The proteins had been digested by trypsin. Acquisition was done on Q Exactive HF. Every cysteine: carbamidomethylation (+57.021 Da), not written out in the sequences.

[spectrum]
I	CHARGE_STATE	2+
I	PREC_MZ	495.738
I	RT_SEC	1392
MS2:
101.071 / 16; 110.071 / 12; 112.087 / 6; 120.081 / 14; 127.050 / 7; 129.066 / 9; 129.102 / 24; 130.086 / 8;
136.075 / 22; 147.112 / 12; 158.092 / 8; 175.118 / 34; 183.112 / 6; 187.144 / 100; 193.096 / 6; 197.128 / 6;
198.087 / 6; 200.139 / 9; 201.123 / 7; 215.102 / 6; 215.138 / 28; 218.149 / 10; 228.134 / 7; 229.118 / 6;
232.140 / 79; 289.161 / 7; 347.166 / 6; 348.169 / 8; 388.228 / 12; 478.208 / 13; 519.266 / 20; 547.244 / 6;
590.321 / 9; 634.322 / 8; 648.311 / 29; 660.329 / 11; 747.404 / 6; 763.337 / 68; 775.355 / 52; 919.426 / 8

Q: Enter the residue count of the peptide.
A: Peptide length = 9 residues.

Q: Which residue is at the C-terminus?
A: Residue: arginine (R).

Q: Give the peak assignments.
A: 175.12 (y1 +R); 289.16 (y2 +N); 388.23 (y3 +V); 519.27 (y4 +M); 648.31 (y5 +E); 763.34 (y6 +D); 919.43 (y8 +GV); 129.07 (b2 +AG); 228.13 (b3 +V); 158.09 (y1-NH3); 101.07 (a2); 200.14 (a3); 112.09 (Imm-R-NH3)

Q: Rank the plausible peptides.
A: AGVDEMVNR (prob. 0.99)